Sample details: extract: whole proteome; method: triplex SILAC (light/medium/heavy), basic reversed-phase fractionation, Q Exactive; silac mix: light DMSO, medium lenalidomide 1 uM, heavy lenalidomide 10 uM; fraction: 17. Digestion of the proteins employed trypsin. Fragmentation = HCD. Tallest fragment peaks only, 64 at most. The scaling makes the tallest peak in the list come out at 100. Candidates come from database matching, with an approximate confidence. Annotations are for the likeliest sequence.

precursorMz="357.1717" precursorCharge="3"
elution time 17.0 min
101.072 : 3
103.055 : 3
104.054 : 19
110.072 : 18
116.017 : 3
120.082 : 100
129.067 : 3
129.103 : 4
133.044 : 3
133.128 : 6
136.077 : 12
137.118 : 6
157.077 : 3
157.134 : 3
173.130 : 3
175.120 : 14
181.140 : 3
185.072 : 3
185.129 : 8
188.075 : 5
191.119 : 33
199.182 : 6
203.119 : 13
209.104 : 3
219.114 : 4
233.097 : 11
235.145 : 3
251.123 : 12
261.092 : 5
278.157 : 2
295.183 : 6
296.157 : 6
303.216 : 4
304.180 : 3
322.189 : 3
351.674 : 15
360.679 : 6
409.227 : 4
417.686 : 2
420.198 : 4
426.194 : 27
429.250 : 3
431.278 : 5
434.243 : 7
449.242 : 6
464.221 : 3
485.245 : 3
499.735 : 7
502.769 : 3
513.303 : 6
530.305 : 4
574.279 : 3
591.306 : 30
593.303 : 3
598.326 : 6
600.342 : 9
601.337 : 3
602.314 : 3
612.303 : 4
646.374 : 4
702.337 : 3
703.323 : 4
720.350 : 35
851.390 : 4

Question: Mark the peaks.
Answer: 175.12 y1, 303.22 y2, 431.28 y3, 591.31 y4, 296.16 y4^2, 720.35 y5, 360.68 y5^2, 851.39 y6, 499.74 y7^2, 219.11 b2, 574.28 y4-NH3, 702.34 y5-H2O, 703.32 y5-NH3, 351.67 y5-H2O^2, 417.69 y6-NH3^2, 191.12 a2, 233.10 internal ME-CO, 261.09 internal ME, 101.07 Imm-Q, 104.05 Imm-M, 120.08 Imm-F, 133.04 Imm-C(cam)

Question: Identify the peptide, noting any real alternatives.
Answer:
  AFMEC(cam)QKR (99%)

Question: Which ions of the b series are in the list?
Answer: b2.

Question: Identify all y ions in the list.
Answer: y1, y2, y3, y4, y5, y6 and y7.